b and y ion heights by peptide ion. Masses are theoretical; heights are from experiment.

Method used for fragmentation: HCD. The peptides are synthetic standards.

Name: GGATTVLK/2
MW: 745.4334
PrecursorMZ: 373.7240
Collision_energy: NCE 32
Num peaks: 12
115.050 51 b(2)+
147.113 82 y(1)+
186.087 22 b(3)+
260.197 95 y(2)+
281.184 6 y(5)++
287.135 7 b(4)+
345.213 3 y(7)++
359.265 36 y(3)+
460.313 70 y(4)+
561.361 100 y(5)+
632.398 33 y(6)+
689.419 3 y(7)+

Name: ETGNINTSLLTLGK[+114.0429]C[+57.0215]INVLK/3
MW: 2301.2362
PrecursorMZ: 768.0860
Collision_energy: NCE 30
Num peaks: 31
147.113 25 y(1)+
231.098 23 b(2)+
260.197 35 y(2)+
288.119 3 b(3)+
359.265 8 y(3)+
402.162 13 b(4)+
473.308 30 y(4)+
494.784 11 y(7)++
515.246 12 b(5)+
523.295 29 y(8)++
579.837 22 y(9)++
586.392 12 y(5)+
630.361 33 y(10)++
686.903 18 y(11)++
743.445 15 y(12)++
746.423 44 y(6)+
786.961 16 y(13)++
837.485 30 y(14)++
894.506 53 y(15)++
930.453 4 b(9)+
951.048 20 y(16)++
988.561 19 y(7)+
1008.070 3 y(17)++
1036.580 12 y(18)++
1043.537 4 b(10)+
1045.582 100 y(8)+
1158.666 35 y(9)+
1259.714 46 y(10)+
1372.798 21 y(11)+
1485.882 4 y(12)+
1572.914 4 y(13)+

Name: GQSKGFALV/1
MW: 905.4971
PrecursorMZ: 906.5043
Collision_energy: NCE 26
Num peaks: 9
186.087 7 b(2)+
273.119 8 b(3)+
401.214 8 b(4)+
458.236 18 b(5)+
605.304 43 b(6)+
634.392 17 y(6)+
676.341 60 b(7)+
721.424 22 y(7)+
789.425 100 b(8)+

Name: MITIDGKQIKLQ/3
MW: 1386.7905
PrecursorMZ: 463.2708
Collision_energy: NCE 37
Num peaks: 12
147.076 100 y(1)+
245.132 10 b(2)+
260.160 29 y(2)+
346.180 4 b(3)+
388.255 21 y(3)+
407.761 4 y(7)++
465.274 7 y(8)++
501.340 9 y(4)+
629.398 9 y(5)+
814.515 9 y(7)+
929.541 19 y(8)+
1042.625 5 y(9)+

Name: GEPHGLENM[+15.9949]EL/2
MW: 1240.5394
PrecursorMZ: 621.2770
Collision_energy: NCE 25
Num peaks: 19
132.102 11 y(1)+
187.071 17 b(2)+
261.145 15 y(2)+
408.180 14 y(3)+
417.691 5 b(8)++
421.183 9 b(4)+
478.204 3 b(5)+
491.208 56 b(9)++
522.223 10 y(4)+
528.245 26 y(9)++
555.730 100 b(10)++
591.289 18 b(6)+
651.265 3 y(5)+
720.331 29 b(7)+
821.371 3 y(7)+
834.374 28 b(8)+
981.409 51 b(9)+
1055.483 22 y(9)+
1110.452 24 b(10)+

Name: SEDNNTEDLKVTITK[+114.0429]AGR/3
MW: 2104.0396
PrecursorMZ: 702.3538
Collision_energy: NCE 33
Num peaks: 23
175.119 8 y(1)+
217.082 40 b(2)+
232.140 9 y(2)+
303.178 16 y(3)+
323.685 3 y(5)++
332.109 9 b(3)+
544.333 10 y(9)++
545.315 20 y(4)+
600.875 11 y(10)++
646.363 61 y(5)+
658.388 9 y(11)++
722.910 11 y(12)++
759.447 36 y(6)+
773.433 19 y(13)++
830.455 14 y(14)++
860.495 100 y(7)+
887.476 22 y(15)++
944.990 57 y(16)++
959.563 70 y(8)+
1087.658 23 y(9)+
1200.742 9 y(10)+
1315.769 8 y(11)+
1444.812 4 y(12)+

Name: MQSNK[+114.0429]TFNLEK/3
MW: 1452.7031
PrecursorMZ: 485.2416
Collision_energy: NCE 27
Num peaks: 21
147.113 27 y(1)+
260.106 45 b(2)+
276.155 22 y(2)+
325.679 4 y(5)++
347.138 7 b(3)+
352.163 10 b(5)++
376.203 3 y(6)++
389.239 23 y(3)+
402.687 6 b(6)++
461.181 7 b(4)+
497.272 16 y(7)++
503.282 52 y(4)+
554.293 7 y(8)++
589.785 9 b(9)++
597.809 37 y(9)++
650.351 100 y(5)+
661.839 15 y(10)++
703.319 4 b(5)+
751.398 81 y(6)+
804.367 3 b(6)+
993.536 7 y(7)+

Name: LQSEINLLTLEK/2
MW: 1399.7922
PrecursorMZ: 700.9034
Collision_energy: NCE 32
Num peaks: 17
147.113 7 y(1)+
242.150 70 b(2)+
276.155 11 y(2)+
329.182 10 b(3)+
389.239 13 y(3)+
458.225 6 b(4)+
490.287 40 y(4)+
571.309 2 b(5)+
603.371 23 y(5)+
685.352 1 b(6)+
716.455 13 y(6)+
798.436 2 b(7)+
830.498 36 y(7)+
943.582 23 y(8)+
1072.625 15 y(9)+
1159.657 100 y(10)+
1287.715 2 y(11)+

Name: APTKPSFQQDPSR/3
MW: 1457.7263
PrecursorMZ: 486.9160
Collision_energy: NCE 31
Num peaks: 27
169.097 12 b(2)+
175.119 10 y(1)+
180.106 5 y(3)++
237.619 1 y(4)++
262.151 3 y(2)+
270.145 2 b(3)+
301.648 2 y(5)++
359.204 100 y(3)+
365.200 1 b(7)++
365.678 1 y(6)++
398.240 2 b(4)+
429.229 3 b(8)++
474.231 24 y(4)+
531.254 27 y(9)++
550.772 1 b(10)++
582.325 2 b(6)+
595.302 14 y(10)++
602.289 40 y(5)+
645.826 20 y(11)++
694.352 14 y(12)++
729.393 7 b(7)+
730.348 10 y(6)+
857.452 6 b(8)+
877.416 3 y(7)+
964.448 3 y(8)+
1061.501 31 y(9)+
1387.696 1 y(12)+

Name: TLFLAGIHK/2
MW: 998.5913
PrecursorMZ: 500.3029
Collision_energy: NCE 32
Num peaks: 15
147.113 8 y(1)+
215.139 75 b(2)+
284.172 32 y(2)+
319.703 2 y(6)++
362.207 33 b(3)+
393.237 15 y(7)++
397.256 2 y(3)+
449.779 5 y(8)++
454.277 16 y(4)+
475.292 2 b(4)+
525.314 71 y(5)+
638.398 44 y(6)+
785.467 100 y(7)+
853.493 1 b(8)+
898.551 2 y(8)+

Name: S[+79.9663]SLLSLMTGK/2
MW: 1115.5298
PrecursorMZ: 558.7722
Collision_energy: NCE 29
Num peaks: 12
147.113 7 y(1)+
204.134 8 y(2)+
255.038 3 b(2)+
305.182 15 y(3)+
368.122 22 b(3)+
431.757 2 y(8)++
436.222 10 y(4)+
549.307 10 y(5)+
636.339 59 y(6)+
749.423 100 y(7)+
862.507 9 y(8)+
949.539 3 y(9)+

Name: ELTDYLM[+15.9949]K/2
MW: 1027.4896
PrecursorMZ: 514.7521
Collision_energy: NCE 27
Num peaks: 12
147.113 23 y(1)+
243.134 23 b(2)+
294.148 39 y(2)+
343.165 1 y(5)++
344.182 2 b(3)+
393.689 57 y(6)++
407.232 43 y(3)+
450.231 4 y(7)++
570.296 67 y(4)+
685.323 66 y(5)+
786.370 100 y(6)+
899.454 3 y(7)+